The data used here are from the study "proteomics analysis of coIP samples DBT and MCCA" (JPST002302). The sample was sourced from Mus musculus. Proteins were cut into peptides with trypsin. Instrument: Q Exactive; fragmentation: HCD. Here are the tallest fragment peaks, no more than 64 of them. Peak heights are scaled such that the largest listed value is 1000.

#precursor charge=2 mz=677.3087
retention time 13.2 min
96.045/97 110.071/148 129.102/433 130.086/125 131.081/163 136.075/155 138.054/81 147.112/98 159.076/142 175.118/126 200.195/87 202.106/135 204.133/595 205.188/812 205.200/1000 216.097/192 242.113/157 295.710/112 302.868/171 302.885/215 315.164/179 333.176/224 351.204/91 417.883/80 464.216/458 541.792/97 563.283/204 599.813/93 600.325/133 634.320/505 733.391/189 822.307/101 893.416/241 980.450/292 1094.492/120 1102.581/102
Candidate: GTTNSC(cam)VAVMEGK
Confidence: confident, 99%
Mods: carbamidomethylation on C6; Precursor error: -2.6 ppm; Explained intensity: 53%; Bonds covered: 11 of 12; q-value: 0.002; Neutral mass: 1352.603 Da; Cleavage: one end was not made by the enzyme
Peak assignments: y1-H2O 129.102, y1-NH3 130.086, a2 131.081, y1 147.112, b2 159.076, y2 204.133, int. TN 216.097, b3-H2O 242.113, y3-H2O 315.164, y3 333.176, y4 464.216, y5 563.283, y6 634.320, y7 733.391, y8 893.416, y9 980.450, y10 1094.492